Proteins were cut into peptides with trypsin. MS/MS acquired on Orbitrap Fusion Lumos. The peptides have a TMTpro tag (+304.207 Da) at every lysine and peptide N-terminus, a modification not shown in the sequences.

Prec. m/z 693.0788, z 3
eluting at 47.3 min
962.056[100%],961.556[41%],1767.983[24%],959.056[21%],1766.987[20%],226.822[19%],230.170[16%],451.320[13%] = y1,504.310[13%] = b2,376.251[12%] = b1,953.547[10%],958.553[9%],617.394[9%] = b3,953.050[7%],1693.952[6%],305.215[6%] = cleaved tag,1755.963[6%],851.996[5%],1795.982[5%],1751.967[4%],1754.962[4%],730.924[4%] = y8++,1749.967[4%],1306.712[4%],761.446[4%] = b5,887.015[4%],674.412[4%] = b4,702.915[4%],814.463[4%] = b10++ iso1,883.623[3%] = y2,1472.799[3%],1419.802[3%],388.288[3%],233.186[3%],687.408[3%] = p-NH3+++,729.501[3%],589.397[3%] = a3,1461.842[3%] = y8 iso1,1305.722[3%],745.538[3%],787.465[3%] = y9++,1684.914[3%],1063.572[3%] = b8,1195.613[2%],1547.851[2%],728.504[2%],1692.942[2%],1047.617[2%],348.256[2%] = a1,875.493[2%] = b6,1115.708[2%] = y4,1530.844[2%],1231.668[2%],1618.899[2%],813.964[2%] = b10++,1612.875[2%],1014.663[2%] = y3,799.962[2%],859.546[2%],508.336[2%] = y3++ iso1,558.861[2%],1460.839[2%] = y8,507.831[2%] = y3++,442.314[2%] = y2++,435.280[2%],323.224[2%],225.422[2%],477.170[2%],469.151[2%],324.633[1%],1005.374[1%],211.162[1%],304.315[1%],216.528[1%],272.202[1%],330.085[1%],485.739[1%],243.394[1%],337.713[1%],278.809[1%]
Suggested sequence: AQLGSNSTMKK
Assignment confidence: confident
Alternatives: nothing close
Mods: only the fixed ones
Molecular formula: C71[13C]21H160N18[15N]6O26S
Monoisotopic mass: 2076.2183 Da
Precursor error: -1.8 ppm
Share of listed intensity explained: 21%
Backbone bonds with an ion: 10 of 10
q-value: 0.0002
Order taken from the database: none